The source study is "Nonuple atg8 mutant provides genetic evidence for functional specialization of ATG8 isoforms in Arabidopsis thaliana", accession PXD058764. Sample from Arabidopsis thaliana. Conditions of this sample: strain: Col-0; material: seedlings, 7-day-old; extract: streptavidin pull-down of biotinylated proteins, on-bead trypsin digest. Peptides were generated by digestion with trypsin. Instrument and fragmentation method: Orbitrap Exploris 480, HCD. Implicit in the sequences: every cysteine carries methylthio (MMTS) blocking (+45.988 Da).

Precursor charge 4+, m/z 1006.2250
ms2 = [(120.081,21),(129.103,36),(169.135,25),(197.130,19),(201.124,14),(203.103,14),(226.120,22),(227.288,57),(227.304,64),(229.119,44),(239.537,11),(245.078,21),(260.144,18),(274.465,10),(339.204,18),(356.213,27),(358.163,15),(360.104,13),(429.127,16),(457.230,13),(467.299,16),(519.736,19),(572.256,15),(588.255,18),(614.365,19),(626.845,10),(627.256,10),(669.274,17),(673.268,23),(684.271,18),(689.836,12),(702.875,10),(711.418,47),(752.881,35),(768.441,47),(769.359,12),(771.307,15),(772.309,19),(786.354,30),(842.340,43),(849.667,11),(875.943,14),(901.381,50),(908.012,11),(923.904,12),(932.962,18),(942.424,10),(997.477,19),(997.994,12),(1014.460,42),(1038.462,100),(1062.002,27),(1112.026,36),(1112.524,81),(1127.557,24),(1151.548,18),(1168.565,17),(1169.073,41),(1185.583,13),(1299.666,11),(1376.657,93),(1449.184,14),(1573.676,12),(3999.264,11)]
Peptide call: IDLDDDVDLIDEDSLLTEEDLMKPQLPVASGCETTK
Probability correct: 0.99
Monoisotopic mass: 4020.8629 Da; Share of listed intensity explained: 62%; Cleavages seen: 18 of 35; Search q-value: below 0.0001; Protein: Anamorsin homolog (At5g18400, Q8L7Z3); Observed mass: 4020.871 Da
Peak assignments:
m/z 627.256: y5
m/z 684.271: y6
m/z 771.307: y7
m/z 842.340: y8
m/z 1038.462: y10
m/z 519.736: y10^2
m/z 1151.548: y11
m/z 1376.657: y13
m/z 752.881: y14^2
m/z 1112.026: y20^2
m/z 1168.565: y21^2
m/z 229.119: b2
m/z 457.230: b4
m/z 572.256: b5
m/z 786.354: b7
m/z 901.381: b8
m/z 1014.460: b9
m/z 1127.557: b10
m/z 1573.676: b14
m/z 129.103: y1-H2O
m/z 669.274: b6-H2O
m/z 201.124: a2
m/z 169.135: PV-CO internal
m/z 197.130: PV internal
m/z 203.103: TT internal
m/z 226.120: PQ internal
m/z 245.078: DE internal
m/z 260.144: MK internal
m/z 339.204: PQL internal
m/z 358.163: IDE internal
m/z 360.104: DED internal
m/z 467.299: KPQL internal
m/z 1112.524: y20^2 iso1
m/z 1169.073: y21^2 iso1